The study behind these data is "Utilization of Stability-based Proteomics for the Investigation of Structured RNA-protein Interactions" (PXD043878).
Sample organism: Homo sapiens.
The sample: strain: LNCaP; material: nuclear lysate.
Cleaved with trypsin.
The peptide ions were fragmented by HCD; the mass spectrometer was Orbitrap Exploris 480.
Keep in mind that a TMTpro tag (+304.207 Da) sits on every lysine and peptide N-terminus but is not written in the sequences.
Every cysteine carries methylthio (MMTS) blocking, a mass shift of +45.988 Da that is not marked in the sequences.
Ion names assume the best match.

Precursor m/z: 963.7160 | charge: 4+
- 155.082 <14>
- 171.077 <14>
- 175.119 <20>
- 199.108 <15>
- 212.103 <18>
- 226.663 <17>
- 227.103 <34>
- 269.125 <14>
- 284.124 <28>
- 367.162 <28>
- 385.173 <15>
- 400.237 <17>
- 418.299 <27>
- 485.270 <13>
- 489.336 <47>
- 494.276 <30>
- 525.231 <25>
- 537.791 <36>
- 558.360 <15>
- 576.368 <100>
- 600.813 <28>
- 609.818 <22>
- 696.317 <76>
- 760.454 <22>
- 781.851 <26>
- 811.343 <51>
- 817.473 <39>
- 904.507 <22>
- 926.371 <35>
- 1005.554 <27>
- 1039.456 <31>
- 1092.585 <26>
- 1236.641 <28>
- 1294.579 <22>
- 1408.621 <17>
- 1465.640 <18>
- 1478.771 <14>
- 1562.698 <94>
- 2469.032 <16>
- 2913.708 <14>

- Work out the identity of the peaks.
    175.119 y1 +R
  696.317 y6
  811.343 y7 +D
  926.371 y8 +D
  1039.456 y9 +L
  1294.579 y12 +PGT
  1408.621 y14 +GG
  1465.640 y15 +G
  1562.698 y16 +P
  781.851 y16^2
  418.299 b1 +L
  489.336 b2 +A
  576.368 b3 +S
  760.454 b5 +PS
  817.473 b6 +G
  904.507 b7 +S
  1005.554 b8 +T
  1092.585 b9 +S
  1236.641 b11 +SG
  1478.771 b13 +LE
  558.360 b3-18
  155.082 internal PG
  199.108 internal PE-28
  212.103 internal PGG
  227.103 internal PE
  269.125 internal PGGG
  284.124 internal PEG
  385.173 internal PEGT

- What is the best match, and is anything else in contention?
  LASPSGSTSSGLEVVAPEGTSAPGGGPGTLDDSATICR
Probability: 99%
Competing matches: none in contention

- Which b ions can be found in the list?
  b1, b2, b3, b5, b6, b7, b8, b9, b11 and b13.

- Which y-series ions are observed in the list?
  y1, y6, y7, y8, y9, y12, y14, y15 and y16.